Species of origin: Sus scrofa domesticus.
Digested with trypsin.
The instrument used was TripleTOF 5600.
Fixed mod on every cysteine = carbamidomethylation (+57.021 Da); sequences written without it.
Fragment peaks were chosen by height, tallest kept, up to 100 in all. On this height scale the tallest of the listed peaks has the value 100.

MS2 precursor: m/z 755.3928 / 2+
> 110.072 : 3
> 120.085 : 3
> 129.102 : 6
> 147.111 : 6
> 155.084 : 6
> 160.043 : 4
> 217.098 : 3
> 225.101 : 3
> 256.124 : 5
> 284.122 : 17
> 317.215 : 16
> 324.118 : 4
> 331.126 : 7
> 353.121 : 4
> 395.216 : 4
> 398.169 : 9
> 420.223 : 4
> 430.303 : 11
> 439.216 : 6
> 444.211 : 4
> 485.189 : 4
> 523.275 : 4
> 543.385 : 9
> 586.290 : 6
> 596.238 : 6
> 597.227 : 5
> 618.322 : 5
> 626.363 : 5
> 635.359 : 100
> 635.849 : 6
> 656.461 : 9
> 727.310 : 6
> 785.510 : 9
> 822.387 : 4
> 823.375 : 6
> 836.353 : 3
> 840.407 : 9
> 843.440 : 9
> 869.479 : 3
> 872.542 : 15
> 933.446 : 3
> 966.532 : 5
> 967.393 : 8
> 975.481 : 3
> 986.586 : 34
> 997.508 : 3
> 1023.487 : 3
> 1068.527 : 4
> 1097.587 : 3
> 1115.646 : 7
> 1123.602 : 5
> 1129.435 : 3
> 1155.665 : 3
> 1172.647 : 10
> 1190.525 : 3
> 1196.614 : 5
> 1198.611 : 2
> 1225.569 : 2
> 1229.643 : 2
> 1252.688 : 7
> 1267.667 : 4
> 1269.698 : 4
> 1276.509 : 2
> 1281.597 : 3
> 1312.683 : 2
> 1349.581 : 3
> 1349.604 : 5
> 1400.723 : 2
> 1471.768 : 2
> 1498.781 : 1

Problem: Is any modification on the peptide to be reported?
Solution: Yes. To be listed: cyclisation to pyroglutamate on the N-terminus.

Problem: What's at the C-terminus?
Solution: That is lysine (K).

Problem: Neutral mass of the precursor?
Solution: Applying (m/z − 1.00728) × 2 yields 1508.771 Da.

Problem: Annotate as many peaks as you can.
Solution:
147.111: y1
317.215: y3
430.303: y4
543.385: y5
656.461: y6
785.510: y7
872.542: y8
986.586: y9
1115.646: y10
1172.647: y11
1269.698: y12
635.359: y12 2+
967.393: b9
129.102: y1-H2O
1252.688: y12-NH3
626.363: y12-H2O 2+
284.122: internal EPG
331.126: internal ENS

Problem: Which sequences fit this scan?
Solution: {"(-17.03)-QEPGENSEILLGLK": "very strong"}

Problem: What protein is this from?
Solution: Epididymal secretory glutathione peroxidase (GPX5, O18994), residues 105 to 118.

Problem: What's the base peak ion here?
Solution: m/z 635.359 is identified as y12 2+, representing the last 12 residues (PGENSEILLGLK), charge 2+.

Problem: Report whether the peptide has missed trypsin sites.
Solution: The peptide contains none.